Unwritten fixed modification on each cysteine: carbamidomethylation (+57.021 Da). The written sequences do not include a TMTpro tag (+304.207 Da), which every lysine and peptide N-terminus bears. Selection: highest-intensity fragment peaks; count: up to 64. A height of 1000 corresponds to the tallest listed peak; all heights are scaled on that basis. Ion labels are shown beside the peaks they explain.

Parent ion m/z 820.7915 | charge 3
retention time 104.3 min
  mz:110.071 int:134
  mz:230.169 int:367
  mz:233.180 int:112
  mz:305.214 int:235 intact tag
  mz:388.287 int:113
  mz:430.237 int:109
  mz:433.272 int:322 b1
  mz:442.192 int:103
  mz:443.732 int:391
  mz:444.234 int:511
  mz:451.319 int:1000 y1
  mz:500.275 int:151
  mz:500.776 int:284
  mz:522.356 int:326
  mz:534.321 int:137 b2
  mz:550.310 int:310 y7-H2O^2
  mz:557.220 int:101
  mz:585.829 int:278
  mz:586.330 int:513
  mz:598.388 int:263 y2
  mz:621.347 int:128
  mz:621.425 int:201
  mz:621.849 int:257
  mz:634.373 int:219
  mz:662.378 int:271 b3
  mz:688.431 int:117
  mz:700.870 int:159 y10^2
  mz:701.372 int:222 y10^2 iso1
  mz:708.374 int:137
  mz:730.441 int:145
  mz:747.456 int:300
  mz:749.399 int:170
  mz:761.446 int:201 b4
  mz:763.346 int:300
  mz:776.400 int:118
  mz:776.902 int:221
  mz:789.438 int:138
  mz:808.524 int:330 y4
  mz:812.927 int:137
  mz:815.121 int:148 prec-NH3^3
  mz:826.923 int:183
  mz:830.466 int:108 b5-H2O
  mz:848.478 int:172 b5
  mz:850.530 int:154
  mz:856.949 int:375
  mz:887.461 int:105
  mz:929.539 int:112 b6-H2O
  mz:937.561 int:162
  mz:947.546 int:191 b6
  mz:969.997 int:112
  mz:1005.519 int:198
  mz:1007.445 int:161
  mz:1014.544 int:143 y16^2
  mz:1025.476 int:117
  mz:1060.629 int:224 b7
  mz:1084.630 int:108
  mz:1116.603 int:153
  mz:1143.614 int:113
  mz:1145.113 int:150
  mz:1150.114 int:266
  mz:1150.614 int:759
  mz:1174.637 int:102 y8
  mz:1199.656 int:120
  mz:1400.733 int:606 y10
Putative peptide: QTQVSVLPEGGETPLFK, carrying a sodium ion in place of a proton (+21.982 Da) at an undetermined site, probability 90%

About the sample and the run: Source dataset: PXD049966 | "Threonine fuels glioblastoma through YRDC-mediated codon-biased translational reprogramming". Taxonomy: Homo sapiens. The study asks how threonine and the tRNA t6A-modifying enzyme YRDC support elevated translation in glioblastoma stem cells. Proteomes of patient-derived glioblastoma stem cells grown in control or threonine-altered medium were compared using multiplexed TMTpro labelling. Experimental condition: strain: GSC456; material: glioblastoma stem cells; health: glioblastoma; fraction: 04. enzyme=trypsin. Data were collected with HCD fragmentation on Orbitrap Fusion Lumos.